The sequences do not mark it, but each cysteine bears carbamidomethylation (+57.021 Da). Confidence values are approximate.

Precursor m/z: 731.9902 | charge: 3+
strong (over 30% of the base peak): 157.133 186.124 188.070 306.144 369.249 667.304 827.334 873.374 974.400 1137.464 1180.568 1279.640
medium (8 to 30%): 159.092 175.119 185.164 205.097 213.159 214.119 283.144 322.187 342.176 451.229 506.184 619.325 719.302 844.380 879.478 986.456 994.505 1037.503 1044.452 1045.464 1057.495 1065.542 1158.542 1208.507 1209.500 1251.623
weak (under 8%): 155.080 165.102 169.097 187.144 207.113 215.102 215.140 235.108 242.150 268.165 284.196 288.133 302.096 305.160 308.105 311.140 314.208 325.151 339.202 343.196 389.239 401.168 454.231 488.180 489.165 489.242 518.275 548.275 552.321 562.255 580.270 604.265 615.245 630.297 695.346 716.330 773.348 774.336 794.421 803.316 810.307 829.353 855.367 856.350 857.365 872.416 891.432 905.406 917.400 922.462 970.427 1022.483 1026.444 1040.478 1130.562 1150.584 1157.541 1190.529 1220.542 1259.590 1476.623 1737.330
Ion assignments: 155.080 is int(PG); 175.119 is y1; 186.124 is a2; 207.113 is int(AY-28); 214.119 is b2; 235.108 is int(AY); 242.150 is int(GLA); 268.165 is int(PGL); 283.144 is int(YF-28); 305.160 is y2-17; 308.105 is int(FC); 311.140 is int(YF); 322.187 is y2; 325.151 is b3-17; 339.202 is int(PGLA); 342.176 is b3; 451.229 is y3; 489.242 is b4; 506.184 is int(QFDD); 562.255 is y4-18; 580.270 is y4; 604.265 is b5; 667.304 is y5; 719.302 is b6; 810.307 is y6-17; 827.334 is y6; 855.367 is b8-18; 856.350 is b8-17; 873.374 is b8; 974.400 is y7; 986.456 is b9; 1057.495 is b10; 1137.464 is y8; 1208.507 is y9; 1209.500 is y9 isotope; 1220.542 is b11
Top candidate: NVQFDDPGLAYFCSEEFR - 99%
Modified residues: only the fixed ones | Elemental formula: C98H136N24O32S | Calculated mass: 2192.9473 Da | Matched intensity: 49% | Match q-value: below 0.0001 | Protein's organism: Sordaria macrospora | Neutral mass: 2192.949 Da | Order not shown by the fragments: N1-V2, P7-G8

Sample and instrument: The specimen is from Sordaria macrospora. The sample: strain: R19027 (wild type); genotype: wild type; genome: PRJNA391581; material: mycelium; time: 7 days; medium: BMM liquid medium; method: trypsin digestion, pH 8. Protease for the digest: trypsin.